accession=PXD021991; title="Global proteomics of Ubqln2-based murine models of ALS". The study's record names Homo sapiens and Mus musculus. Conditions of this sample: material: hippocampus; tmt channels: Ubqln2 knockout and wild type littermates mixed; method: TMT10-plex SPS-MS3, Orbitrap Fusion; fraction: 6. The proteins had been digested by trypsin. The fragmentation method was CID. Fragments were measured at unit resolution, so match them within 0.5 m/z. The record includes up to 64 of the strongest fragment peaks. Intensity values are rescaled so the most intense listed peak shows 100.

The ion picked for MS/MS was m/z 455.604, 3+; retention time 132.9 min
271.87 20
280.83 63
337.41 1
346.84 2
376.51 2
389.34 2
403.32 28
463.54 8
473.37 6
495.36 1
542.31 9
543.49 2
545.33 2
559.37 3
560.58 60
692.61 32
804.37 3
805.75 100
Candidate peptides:
#1 [TMT6plex]-WEFIPSK[TMT6plex] | very strong
Mods: a TMT 6/10/11-plex tag on the N-terminus and a TMT 6/10/11-plex tag on K7 | Calculated monoisotopic mass: 1363.7906 Da | Organism: Mus musculus | Precursor neutral mass: 1363.790 Da
Assigned peaks:
271.87 20 y_3-H2O 2+
280.83 63 y_3 2+
337.41 1 none
346.84 2 b_3 2+
376.51 2 y_1
389.34 2 none
403.32 28 b_4 2+
463.54 8 y_2
473.37 6 none
495.36 1 none
542.31 9 none
543.49 2 none
545.33 2 none
559.37 3 none
560.58 60 y_3
692.61 32 b_3
804.37 3 none
805.75 100 b_4